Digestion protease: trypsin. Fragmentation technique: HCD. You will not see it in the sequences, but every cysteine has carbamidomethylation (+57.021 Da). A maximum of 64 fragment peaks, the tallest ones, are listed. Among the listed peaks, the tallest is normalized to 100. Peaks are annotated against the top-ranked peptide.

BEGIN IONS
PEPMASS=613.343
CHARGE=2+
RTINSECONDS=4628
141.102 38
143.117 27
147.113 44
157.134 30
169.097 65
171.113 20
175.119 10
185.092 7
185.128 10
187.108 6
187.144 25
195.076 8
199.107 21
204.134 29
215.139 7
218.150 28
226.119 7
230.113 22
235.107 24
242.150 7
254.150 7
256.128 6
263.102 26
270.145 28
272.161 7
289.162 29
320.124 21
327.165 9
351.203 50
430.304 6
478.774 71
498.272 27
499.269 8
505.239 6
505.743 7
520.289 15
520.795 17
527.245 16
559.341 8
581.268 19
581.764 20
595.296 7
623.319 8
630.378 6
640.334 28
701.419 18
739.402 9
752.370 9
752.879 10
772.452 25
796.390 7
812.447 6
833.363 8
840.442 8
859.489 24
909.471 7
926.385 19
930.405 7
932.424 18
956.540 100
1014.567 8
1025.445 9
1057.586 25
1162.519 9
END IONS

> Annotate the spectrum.
- 147.11: y1 +K
- 218.15: y2 +A
- 430.30: y4 +LV
- 559.34: y5 +E
- 630.38: y6 +A
- 701.42: y7 +A
- 772.45: y8 +A
- 859.49: y9 +S
- 956.54: y10 +P
- 478.77: y10(2+)
- 1057.59: y11 +T
- 169.10: b2 +AP
- 270.15: b3 +T
- 796.39: b9
- 909.47: b10 +L
- 520.29: y11-H2O(2+)
- 141.10: a2
- 242.15: a3
- 143.12: internal VA-CO
- 171.11: internal VA
- 185.09: internal PS
- 199.11: internal PT
- 230.11: internal SAA
- 256.13: internal PSA
- 327.17: internal PSAA
- 527.25: internal PSAAAE
- 520.80: y11-H2O(2+)+i

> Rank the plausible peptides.
APTPSAAAELVAK, very strong

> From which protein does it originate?
Exodeoxyribonuclease 7 large subunit (xseA, A0A1Z3NCL1, Bdellovibrio bacteriovorus), residues 278 to 290.

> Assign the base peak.
Ion: y10. m/z: 956.540. Corresponds to the last 10 residues (PSAAAELVAK), charge 1+.

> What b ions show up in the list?
b2, b3, b9 and b10.

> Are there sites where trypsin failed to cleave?
Missed sites: 0.